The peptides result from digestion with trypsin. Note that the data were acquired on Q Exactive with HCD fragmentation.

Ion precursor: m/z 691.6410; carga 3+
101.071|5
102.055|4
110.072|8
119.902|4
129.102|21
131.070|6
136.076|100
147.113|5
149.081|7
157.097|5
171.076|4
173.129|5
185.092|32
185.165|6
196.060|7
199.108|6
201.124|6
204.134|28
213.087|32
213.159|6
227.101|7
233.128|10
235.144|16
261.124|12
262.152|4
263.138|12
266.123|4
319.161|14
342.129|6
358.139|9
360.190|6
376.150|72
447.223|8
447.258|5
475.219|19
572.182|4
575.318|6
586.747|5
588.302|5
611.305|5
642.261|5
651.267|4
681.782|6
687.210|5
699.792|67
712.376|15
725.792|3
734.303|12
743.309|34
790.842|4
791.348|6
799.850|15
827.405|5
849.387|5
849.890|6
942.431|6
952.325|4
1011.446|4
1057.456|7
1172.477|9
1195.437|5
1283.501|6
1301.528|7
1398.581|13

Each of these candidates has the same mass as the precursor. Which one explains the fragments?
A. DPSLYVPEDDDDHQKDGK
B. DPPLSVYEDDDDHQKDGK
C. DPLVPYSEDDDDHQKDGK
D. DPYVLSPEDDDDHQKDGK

The peptide is DPYVLSPEDDDDHQKDGK (D). Totals of matched b and y ions: 16 for A, 14 for B, 14 for C and 22 for D.

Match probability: 99%
Peaks accounted for:
imm. Q	101.071
imm. E	102.055
imm. H	110.072
y_1-H2O	129.102
imm. Y	136.076
y_1	147.113
int. LS-CO	173.129
a_2	185.092
int. VL-CO	185.165
int. PE-CO	199.108
int. LS	201.124
y_2	204.134
b_2	213.087
int. VL	213.159
int. PE	227.101
int. PY-CO	233.128
int. YV-CO	235.144
int. PY	261.124
int. YV	263.138
int. HQ	266.123
y_3	319.161
int. PED	342.129
b_3-H2O	358.139
int. PYV	360.190
b_3	376.150
a_4	447.223
y_4	447.258
b_4	475.219
int. PEDDD	572.182
y_5	575.318
y_10^2+	586.747
b_5	588.302
y_11-H2O^2+	642.261
y_11^2+	651.267
int. PEDDDD	687.210
y_12^2+	699.792
y_6	712.376
y_13-H2O^2+	734.303
y_13^2+	743.309
y_14-H2O^2+	790.842
y_14-NH3^2+	791.348
y_14^2+	799.850
y_7	827.405
y_15^2+	849.387
y_15^2+ isotope	849.890
y_8	942.431
y_9	1057.456
y_10	1172.477
y_11-H2O	1283.501
y_11	1301.528
y_12	1398.581